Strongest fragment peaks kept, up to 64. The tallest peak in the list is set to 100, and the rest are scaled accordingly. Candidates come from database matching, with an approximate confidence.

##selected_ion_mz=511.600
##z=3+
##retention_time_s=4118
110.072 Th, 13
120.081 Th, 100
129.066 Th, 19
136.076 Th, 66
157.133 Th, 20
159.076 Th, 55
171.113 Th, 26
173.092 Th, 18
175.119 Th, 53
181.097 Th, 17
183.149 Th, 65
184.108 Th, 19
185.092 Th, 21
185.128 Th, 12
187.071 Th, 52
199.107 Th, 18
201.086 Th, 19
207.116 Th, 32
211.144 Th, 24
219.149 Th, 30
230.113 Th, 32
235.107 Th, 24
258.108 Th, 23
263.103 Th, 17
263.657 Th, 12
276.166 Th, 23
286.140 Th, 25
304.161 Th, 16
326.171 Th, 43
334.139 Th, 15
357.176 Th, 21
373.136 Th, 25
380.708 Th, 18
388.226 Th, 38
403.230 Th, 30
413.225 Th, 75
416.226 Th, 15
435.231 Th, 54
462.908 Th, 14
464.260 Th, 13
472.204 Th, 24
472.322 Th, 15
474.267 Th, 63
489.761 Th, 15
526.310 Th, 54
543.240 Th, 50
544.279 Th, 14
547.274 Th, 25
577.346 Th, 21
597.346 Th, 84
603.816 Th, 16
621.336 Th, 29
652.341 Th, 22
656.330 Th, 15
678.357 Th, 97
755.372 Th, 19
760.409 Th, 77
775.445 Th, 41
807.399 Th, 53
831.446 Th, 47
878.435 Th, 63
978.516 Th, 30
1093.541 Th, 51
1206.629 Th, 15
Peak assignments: 175.119 -> y1 | 276.166 -> y2 | 413.225 -> y3 | 207.116 -> y3(2+) | 526.310 -> y4 | 263.657 -> y4(2+) | 597.346 -> y5 | 760.409 -> y6 | 380.708 -> y6(2+) | 831.446 -> y7 | 416.226 -> y7(2+) | 978.516 -> y8 | 489.761 -> y8(2+) | 1093.541 -> y9 | 547.274 -> y9(2+) | 1206.629 -> y10 | 603.816 -> y10(2+) | 652.341 -> y11(2+) | 435.231 -> y11(3+) | 129.066 -> b2 | 230.113 -> b3 | 755.372 -> b8-18 | 157.133 -> internal AI-28 | 171.113 -> internal TP-28 | 173.092 -> internal AT | 181.097 -> internal TP-18 | 183.149 -> internal PL-28 | 185.128 -> internal AI | 199.107 -> internal TP | 211.144 -> internal PL | 235.107 -> internal AY | 263.103 -> internal DF | 326.171 -> internal PLD | 334.139 -> internal DFA | 544.279 -> internal PLDFA | 110.072 -> H immonium | 120.081 -> F immonium | 136.076 -> Y immonium
Proposed peptides:
1) GATPLDFAYAIHTR [99%]
Mods: none | Calculated mass: 1531.7783 Da | Intensity explained: 60% | Taxon: Paracoccus denitrificans
Apparently also in the isolation window: DAADVAIAEGFAVER, 3+, precursor 511.92. Ions: 187.071 -> b2 | 258.108 -> b3 | 304.161 -> y2 | 373.136 -> b4 | 403.230 -> y3 | 472.204 -> b5 | 474.267 -> y4 | 543.240 -> b6 | 621.336 -> y5 | 678.357 -> y6 | 807.399 -> y7 | 878.435 -> y8

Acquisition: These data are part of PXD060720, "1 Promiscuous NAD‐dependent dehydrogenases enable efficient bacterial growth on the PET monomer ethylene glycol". Sample organism: Paracoccus denitrificans SD1. Recorded for this sample: material: cells. Proteins were digested with trypsin. The measurements used Orbitrap Exploris 480 as the mass spectrometer and HCD for fragmentation.